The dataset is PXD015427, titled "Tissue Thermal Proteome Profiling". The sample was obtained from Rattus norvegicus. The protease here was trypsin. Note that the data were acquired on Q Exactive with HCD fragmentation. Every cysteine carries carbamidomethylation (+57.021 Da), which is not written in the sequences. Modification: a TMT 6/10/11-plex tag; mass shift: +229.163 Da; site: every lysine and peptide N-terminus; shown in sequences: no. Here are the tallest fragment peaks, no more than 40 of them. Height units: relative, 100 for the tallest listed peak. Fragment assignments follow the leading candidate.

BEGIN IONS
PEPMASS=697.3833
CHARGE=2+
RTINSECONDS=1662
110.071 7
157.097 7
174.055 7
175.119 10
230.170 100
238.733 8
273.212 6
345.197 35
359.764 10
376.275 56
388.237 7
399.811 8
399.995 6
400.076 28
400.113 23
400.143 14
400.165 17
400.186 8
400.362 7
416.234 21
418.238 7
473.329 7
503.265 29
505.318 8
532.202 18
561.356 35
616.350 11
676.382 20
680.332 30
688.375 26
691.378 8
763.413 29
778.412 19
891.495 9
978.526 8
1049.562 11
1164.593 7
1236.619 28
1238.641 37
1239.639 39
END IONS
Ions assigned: y1 +K = 376.28 | y2 +E = 505.32 | y4 +GE = 691.38 | y5 +S = 778.41 | y6 +L = 891.50 | y7 +S = 978.53 | y8 +A = 1049.56 | b1 +D = 345.20 | b2 +A = 416.23 | b3 +S = 503.27 | b4 +L = 616.35 | a2 = 388.24 | p-H2O++ = 688.38 | intact tag = 230.17
Leading candidate: DASLSGEEK
Reliability: confident
Molecular formula: C53[13C]8H102N12[15N]2O22 | Matched intensity: 45% | Bond coverage: 7 of 8 | Protein match: Transmembrane and coiled-coil domains 3 (Predicted), isoform CRA_a (Tmco3, A6IWH9) | Measured neutral mass: 1392.752 Da | Stretches of unproven order: G6-E7